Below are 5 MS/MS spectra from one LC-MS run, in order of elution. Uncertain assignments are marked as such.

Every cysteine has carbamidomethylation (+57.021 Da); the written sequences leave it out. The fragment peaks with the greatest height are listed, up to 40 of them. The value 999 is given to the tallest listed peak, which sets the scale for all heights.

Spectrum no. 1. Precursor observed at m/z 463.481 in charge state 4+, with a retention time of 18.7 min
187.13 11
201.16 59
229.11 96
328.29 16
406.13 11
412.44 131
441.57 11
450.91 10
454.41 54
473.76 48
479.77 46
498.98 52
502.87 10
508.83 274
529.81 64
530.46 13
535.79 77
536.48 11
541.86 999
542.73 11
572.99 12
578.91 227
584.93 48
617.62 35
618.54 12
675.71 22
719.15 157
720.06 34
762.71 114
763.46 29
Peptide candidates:
* VEVSSDTHPFYTGRQK | 90%
Elemental formula: C81H123N23O27
Neutral mass: 1849.895 Da
Ions assigned: 201.16: a2, 229.11: b2, 412.44: y10³⁺, 479.77: y12³⁺, 498.98: y8²⁺, 508.83: y13³⁺, 541.86: y14³⁺, 578.91: y15-H2O³⁺, 584.93: y15³⁺, 675.71: y11²⁺, 719.15: y12²⁺, 762.71: y13²⁺

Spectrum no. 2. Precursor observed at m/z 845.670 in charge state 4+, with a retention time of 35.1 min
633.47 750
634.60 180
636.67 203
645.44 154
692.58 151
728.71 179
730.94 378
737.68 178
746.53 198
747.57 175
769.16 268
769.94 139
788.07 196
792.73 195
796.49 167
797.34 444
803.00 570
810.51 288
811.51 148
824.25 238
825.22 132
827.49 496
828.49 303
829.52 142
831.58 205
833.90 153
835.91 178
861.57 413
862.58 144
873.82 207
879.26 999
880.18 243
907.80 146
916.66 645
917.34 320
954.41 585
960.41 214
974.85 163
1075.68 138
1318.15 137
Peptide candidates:
* REEPQQQNTVSRHTSQPADDTLDIPTFLR | 90%
Elemental formula: C142H227N45O51
Neutral mass: 3378.651 Da
Ions assigned: 633.47: y5, 634.60: y5 iso1, 636.67: b16³⁺, 692.58: b18³⁺, 730.94: b19³⁺, 737.68: y13²⁺, 746.53: y6, 803.00: b21³⁺, 861.57: y7, 862.58: y7 iso1, 916.66: b24³⁺, 954.41: b16²⁺, 974.85: y8, 1075.68: y9

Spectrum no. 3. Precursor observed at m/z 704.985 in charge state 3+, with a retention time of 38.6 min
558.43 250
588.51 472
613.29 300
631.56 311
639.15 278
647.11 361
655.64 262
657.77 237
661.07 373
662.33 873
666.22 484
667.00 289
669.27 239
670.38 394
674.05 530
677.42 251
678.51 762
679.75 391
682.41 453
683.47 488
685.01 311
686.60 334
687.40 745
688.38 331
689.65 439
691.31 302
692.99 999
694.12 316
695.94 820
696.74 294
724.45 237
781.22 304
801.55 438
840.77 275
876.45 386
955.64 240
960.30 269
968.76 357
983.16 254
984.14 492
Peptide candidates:
* ELPYASSLCAACSEACPVK | 60%
* none of these | 40%
Neutral mass: 2111.933 Da
Ions assigned: 662.33: b12²⁺, 683.47: y12²⁺, 984.14: b18²⁺

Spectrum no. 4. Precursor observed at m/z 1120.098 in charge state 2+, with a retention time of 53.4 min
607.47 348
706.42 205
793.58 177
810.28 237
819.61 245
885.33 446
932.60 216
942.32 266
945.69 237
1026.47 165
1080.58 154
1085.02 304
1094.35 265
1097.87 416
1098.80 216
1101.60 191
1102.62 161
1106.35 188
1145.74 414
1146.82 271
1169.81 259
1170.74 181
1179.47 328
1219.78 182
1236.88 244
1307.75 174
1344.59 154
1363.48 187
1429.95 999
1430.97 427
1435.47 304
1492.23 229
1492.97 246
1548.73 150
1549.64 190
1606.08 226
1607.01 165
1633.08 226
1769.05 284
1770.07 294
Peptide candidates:
* AVADNPNQPLSSLLLVTETEK | 90%
Elemental formula: C97H163N25O35
Neutral mass: 2238.181 Da
Ions assigned: 607.47: y5, 706.42: y6, 793.58: b8-NH3, 819.61: y7, 885.33: y16²⁺, 932.60: y8, 942.32: y17²⁺, 1085.02: y20²⁺, 1219.78: y11, 1307.75: b13, 1429.95: y13, 1430.97: y13 iso1, 1633.08: b16, 1769.05: y16, 1770.07: y16 iso1

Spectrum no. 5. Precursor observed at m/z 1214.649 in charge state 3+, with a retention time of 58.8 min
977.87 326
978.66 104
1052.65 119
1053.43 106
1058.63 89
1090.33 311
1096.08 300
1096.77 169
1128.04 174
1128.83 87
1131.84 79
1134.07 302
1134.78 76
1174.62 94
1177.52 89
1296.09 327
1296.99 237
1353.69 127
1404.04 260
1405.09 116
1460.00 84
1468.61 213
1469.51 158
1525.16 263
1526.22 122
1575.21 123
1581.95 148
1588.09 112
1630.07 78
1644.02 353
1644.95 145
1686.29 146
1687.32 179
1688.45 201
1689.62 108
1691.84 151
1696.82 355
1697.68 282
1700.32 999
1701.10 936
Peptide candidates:
* IHTELIETDSTGLYDALREQVSRFSGGPVIIPK | 90%
Elemental formula: C162H261N43O52
Neutral mass: 3640.925 Da
Ions assigned: 977.87: y18²⁺, 1052.65: b9, 1096.08: b30³⁺, 1134.78: b20-H2O²⁺, 1296.09: y24²⁺, 1353.69: y25²⁺, 1404.04: y26²⁺, 1468.61: y27²⁺, 1525.16: y28²⁺, 1696.82: y31²⁺, 1700.32: b31²⁺

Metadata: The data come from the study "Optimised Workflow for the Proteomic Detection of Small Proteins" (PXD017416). The sample originates from Bacillus subtilis subsp. subtilis str. 168. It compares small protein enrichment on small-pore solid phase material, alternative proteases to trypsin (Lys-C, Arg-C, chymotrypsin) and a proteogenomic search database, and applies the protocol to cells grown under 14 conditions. Conditions of this sample: strain: 168 trp+; material: cells (intracellular proteins); extract: Lys-C digest; method: LTQ Orbitrap Elite, CID. Cleavage enzyme: trypsin. Spectra were acquired by CID fragmentation. Fragment masses are of low resolution, good to about 0.5 m/z.